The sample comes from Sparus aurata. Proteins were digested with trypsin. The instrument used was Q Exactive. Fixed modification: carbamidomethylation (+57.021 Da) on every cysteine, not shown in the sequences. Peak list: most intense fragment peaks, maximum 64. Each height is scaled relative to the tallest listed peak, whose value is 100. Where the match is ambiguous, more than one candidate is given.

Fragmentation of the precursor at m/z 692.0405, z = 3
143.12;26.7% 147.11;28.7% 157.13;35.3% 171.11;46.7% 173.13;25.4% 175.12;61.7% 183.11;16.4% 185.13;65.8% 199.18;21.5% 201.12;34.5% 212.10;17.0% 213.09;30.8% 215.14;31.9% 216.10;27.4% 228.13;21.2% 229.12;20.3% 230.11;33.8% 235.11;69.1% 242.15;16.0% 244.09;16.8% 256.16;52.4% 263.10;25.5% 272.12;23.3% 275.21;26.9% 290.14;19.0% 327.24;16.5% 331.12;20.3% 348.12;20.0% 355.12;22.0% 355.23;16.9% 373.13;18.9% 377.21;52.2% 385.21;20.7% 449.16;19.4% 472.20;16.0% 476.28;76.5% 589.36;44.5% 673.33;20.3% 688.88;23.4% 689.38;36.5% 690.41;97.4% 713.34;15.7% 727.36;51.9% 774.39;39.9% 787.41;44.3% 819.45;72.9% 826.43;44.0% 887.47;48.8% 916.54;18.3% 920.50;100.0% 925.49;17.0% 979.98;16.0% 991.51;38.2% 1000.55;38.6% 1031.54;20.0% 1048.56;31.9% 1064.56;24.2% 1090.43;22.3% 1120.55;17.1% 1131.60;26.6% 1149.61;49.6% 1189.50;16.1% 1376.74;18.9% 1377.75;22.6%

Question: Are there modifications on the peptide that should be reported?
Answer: No, none to report.

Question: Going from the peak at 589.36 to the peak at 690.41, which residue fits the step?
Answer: A difference of 101.05 is observed; it matches threonine (T), residue mass 101.05.

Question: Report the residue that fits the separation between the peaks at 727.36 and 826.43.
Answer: The residue mass of valine (V) is 99.07, which matches the gap of 99.07.

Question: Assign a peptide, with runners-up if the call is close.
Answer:
1. IAAVEQDVVTQTETLVTTR 99%

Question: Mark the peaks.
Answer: int(AV-CO) (143.12); a2 (157.13); int(AV) (171.11); int(VT-CO) (173.13); y1 (175.12); int(VT-H2O) (183.11); b2 (185.13); int(VT) (201.12); int(TQ-H2O) (212.10); int(TL) (215.14); int(QD-CO) (216.10); int(VE) (229.12); int(TQ) (230.11); int(AAV) (242.15); int(QD) (244.09); b3 (256.16); a4 (327.24); int(EQD-H2O) (355.12); b4 (355.23); int(EQD) (373.13); y3 (377.21); int(VEQD) (472.20); y4 (476.28); y5 (589.36); y6 (690.41); b7 (727.36); y7 (819.45); b8 (826.43); y8 (920.50); b9 (925.49); y9-NH3 (1031.54); y9 (1048.56); y10-H2O (1131.60); y10 (1149.61)

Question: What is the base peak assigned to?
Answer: It is y8 at m/z 920.50: the last 8 residues (TETLVTTR), charge 1+.

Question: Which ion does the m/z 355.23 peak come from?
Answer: m/z 355.23, ion b4, the first 4 residues (IAAV), charge 1+.

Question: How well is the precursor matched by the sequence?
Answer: The theoretical value, m/z 692.0391, yields a relative error of +2.1 ppm.

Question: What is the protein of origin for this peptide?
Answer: Keratin 98 (krt98, A0A671TV51), residues 249 to 267; it is shared, with other genes numbering 1.